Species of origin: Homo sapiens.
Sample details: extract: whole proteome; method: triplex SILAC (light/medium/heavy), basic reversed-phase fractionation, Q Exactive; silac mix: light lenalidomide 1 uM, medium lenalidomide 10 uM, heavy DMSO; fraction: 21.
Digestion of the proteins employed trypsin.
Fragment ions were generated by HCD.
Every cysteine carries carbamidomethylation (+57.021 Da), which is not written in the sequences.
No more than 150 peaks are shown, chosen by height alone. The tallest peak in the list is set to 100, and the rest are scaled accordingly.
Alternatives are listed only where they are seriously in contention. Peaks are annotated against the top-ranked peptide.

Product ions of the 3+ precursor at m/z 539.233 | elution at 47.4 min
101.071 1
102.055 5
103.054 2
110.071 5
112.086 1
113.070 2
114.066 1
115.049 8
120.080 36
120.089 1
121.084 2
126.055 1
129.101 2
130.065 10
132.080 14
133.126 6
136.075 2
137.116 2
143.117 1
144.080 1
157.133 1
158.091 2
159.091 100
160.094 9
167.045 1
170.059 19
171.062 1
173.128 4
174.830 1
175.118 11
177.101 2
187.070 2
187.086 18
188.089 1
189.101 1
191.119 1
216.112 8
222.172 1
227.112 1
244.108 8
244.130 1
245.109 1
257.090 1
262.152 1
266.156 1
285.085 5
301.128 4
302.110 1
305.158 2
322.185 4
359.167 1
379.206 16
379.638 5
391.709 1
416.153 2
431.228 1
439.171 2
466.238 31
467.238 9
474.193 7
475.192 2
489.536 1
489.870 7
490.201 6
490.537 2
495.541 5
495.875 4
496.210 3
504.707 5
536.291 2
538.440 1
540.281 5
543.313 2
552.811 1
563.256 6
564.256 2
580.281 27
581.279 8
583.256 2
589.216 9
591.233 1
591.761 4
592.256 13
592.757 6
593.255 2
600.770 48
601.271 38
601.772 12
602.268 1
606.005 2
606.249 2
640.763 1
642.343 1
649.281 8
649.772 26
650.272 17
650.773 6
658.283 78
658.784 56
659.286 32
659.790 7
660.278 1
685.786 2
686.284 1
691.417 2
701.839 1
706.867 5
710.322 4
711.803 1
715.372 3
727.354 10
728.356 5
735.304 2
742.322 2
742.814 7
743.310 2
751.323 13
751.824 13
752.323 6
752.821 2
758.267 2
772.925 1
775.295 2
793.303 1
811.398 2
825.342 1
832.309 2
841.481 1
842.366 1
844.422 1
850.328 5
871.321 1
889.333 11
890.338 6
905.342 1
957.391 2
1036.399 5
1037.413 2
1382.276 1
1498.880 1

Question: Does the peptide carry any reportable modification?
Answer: No, none.

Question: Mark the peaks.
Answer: 175.118: y1 +R | 322.185: y2 +F | 379.206: y3 +G | 466.238: y4 +S | 580.281: y5 +N | 727.354: y6 +F | 842.366: y7 +D | 957.391: y8 +D | 600.770: y10++ +SR | 658.283: y11++ +D | 751.323: y12++ +W | 115.049: b2 +GG | 301.128: b3 +W | 416.153: b4 +D | 889.333: b8 | 1036.399: b9 +F | 158.091: y1-NH3 | 305.158: y2-NH3 | 563.256: y5-NH3 | 710.322: y6-NH3 | 825.342: y7-NH3 | 591.761: y10-H2O++ | 592.256: y10-NH3++ | 649.281: y11-H2O++ | 649.772: y11-NH3++ | 742.322: y12-H2O++ | 742.814: y12-NH3++ | 871.321: b8-H2O | 216.112: GW-CO internal | 244.108: GW internal | 302.110: WD internal | 359.167: DSR internal | 474.193: DSRD internal | 112.086: Imm-R-NH3 | 120.080: Imm-F | 159.091: Imm-W | 121.084: Imm-F 13C | 160.094: Imm-W 13C | 245.109: GW internal 13C | 467.238: y4 13C | 475.192: DSRD internal 13C | 564.256: y5-NH3 13C | 581.279: y5 13C | 592.757: y10-NH3++ 13C | 593.255: y10-NH3++ 13C2 | 601.271: y10++ 13C | 601.772: y10++ 13C2 | 602.268: y10++ 13C3 | 650.272: y11-NH3++ 13C | 650.773: y11-NH3++ 13C2 | 658.784: y11++ 13C | 659.286: y11++ 13C2 | 659.790: y11++ 13C3 | 728.356: y6 13C | 743.310: y12-NH3++ 13C | 751.824: y12++ 13C | 752.323: y12++ 13C2 | 752.821: y12++ 13C3 | 890.338: b8 13C

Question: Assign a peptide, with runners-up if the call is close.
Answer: GGWDSRDDFNSGFR (0.99)

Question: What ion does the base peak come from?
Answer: That's Imm-W at m/z 159.091, in other words the immonium ion of tryptophan.

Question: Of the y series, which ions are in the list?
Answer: y1, y2, y3, y4, y5, y6, y7, y8, y10, y11 and y12.

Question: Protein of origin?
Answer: Eukaryotic translation initiation factor 4H (EIF4H, Q15056), residues 146 to 159.